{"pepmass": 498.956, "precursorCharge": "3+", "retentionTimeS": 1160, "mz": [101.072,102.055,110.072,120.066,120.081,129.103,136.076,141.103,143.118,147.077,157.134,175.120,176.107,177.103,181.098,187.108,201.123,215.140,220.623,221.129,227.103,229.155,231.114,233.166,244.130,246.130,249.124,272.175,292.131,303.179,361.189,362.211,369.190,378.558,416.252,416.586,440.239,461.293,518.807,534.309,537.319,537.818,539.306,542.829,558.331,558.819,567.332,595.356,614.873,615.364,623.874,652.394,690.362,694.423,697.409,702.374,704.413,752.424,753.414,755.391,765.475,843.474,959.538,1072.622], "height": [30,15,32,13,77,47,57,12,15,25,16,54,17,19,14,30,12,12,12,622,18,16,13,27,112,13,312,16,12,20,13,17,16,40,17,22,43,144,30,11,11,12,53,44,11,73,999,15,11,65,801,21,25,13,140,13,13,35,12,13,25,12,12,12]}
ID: TFLPDRLIVHQR, 99%
Modifications: none
Calculated monoisotopic mass: 1493.8467 Da
Bonds covered: 11 of 11
Order not fixed by the main ion series: none
Marked peaks:
175.12 → y1 +R
303.18 → y2 +Q
440.24 → y3 +H
220.62 → y3(2+)
539.31 → y4 +V
652.39 → y5 +I
765.48 → y6 +L
461.29 → y7(2+) +R
518.81 → y8(2+) +D
567.33 → y9(2+) +P
378.56 → y9(3+)
623.87 → y10(2+) +L
416.25 → y10(3+)
697.41 → y11(2+) +F
249.12 → b2 +TF
362.21 → b3 +L
843.47 → b7
558.33 → y9-H2O(2+)
558.82 → y9-NH3(2+)
614.87 → y10-H2O(2+)
615.36 → y10-NH3(2+)
231.11 → b2-H2O
221.13 → a2
369.19 → PDR internal
595.36 → PDRLI internal
694.42 → PDRLIV internal
101.07 → Imm-Q
110.07 → Imm-H
120.08 → Imm-F
416.59 → y10(3+) isotope

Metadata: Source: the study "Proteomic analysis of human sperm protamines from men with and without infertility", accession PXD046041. Sample source (organism): Homo sapiens. The sample: material: sperm; extract: acid-extracted protamines, gel bands of protamine 1 and 2. Protease: trypsin. These spectra were measured on Orbitrap Fusion Lumos.